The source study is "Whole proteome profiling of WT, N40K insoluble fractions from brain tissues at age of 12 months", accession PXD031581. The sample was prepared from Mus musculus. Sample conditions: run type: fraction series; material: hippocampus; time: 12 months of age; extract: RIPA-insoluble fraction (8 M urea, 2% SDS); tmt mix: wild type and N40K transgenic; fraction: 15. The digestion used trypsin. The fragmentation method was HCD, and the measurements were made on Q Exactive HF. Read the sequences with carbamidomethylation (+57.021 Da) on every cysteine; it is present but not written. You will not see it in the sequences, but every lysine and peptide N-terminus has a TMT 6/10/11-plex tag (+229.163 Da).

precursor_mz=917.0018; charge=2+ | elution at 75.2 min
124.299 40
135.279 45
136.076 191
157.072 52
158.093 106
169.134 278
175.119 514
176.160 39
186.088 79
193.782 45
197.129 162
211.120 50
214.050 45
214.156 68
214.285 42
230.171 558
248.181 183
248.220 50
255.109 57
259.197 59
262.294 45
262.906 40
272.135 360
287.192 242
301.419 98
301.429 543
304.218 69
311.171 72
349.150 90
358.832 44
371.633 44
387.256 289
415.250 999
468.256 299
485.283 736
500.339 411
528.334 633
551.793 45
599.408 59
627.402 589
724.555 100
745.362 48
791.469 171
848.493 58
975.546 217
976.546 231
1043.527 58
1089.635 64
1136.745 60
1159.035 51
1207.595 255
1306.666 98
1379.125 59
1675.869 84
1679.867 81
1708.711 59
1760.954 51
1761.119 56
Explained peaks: 175.119 y1; 485.283 y4; 745.362 y6; 1043.527 y9; 287.192 b1; 415.250 b2; 528.334 b3; 627.402 b4; 975.546 b7; 158.093 y1-17; 272.135 y2-17; 468.256 y4-17; 259.197 a1; 387.256 a2; 500.339 a3; 599.408 a4; 169.134 internal-PV-28; 186.088 internal-GQ; 197.129 internal-PV; 311.171 internal-PVN; 349.150 internal-YGQ; 136.076 Y immonium; 230.171 whole tag; 976.546 b7 13C
Best match: GQLVYGQLMEPVNR
Match confidence: secure
Modifications: only the fixed ones | Molecular formula: C78[13C]4H134N21[15N]O23S | Calculated mass: 1831.9817 Da | Precursor mass error: +4.0 ppm | Matched intensity: 72% | Cleavages seen: 9 of 13 | Protein match: Protein FAM171B (Fam171b, Q14CH0) | Order not shown by the fragments: G6-Q7, M9-E10, P11-N13